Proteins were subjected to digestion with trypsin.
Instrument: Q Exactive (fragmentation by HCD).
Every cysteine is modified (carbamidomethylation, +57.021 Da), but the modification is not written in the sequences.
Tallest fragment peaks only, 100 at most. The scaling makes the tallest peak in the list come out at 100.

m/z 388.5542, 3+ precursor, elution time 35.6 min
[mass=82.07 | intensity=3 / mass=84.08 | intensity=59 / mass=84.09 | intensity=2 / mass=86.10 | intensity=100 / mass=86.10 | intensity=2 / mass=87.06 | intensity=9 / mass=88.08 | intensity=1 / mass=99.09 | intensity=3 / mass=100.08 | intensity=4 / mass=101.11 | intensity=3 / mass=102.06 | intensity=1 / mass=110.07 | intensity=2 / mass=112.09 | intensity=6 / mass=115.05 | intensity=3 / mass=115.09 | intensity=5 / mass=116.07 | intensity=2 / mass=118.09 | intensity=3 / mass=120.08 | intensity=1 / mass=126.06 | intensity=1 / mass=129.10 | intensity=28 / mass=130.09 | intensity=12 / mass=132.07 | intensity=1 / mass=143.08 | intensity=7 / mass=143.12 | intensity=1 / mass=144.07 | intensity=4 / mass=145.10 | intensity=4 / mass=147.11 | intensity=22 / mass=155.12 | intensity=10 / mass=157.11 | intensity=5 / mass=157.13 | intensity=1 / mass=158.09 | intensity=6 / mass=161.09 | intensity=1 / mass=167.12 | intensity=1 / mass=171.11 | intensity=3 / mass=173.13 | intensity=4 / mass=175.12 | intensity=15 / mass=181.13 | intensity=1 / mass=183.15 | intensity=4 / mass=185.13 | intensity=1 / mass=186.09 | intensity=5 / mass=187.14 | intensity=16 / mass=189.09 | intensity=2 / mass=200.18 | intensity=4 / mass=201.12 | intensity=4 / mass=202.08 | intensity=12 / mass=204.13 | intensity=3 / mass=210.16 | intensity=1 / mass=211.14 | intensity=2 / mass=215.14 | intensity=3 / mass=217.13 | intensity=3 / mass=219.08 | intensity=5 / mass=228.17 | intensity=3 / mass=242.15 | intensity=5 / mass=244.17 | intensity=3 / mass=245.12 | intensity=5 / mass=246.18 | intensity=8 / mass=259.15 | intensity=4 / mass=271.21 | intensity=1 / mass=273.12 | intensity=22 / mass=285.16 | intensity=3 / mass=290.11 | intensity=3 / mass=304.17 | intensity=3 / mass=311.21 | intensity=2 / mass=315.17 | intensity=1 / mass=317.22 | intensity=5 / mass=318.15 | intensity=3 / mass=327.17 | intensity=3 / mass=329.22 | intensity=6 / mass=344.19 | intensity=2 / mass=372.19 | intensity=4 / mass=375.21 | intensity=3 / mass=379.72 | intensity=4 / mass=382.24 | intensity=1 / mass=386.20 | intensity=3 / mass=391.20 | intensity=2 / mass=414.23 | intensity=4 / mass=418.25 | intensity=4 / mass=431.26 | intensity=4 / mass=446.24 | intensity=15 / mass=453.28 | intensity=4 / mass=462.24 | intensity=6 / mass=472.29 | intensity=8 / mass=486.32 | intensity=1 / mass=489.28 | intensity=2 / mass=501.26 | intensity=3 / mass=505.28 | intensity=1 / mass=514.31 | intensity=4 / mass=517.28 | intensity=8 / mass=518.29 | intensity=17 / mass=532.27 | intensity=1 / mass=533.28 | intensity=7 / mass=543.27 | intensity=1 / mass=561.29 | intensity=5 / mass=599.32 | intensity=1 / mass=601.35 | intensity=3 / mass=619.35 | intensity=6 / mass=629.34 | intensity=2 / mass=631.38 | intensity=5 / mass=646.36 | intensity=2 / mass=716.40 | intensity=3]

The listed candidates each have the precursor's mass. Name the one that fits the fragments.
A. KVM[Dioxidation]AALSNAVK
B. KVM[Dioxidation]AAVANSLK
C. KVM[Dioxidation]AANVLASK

A, i.e. KVM[Dioxidation]AALSNAVK.

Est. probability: 90%
Fragment matches:
  86.10 Imm-L/I
  84.08 Imm-K-NH3
  129.10 y1-H2O
  273.12 int(SNA)
  147.11 y1
  518.29 y5
  130.09 y1-NH3
  87.06 Imm-N
  246.18 y2
  533.28 b5
  462.24 b4
  631.38 y6
  317.22 y3
  431.26 y4
  414.23 y4-NH3
  372.19 int(SNAV)
  200.18 a2
  101.11 a1
  386.20 int(ALSN)
  228.17 b2
  285.16 int(NAV)
  501.26 y5-NH3
  629.34 b6-NH3
  211.14 b2-NH3
  391.20 b3
  646.36 b6
  505.28 a5
  315.17 b6-NH3++
  210.16 b2-H2O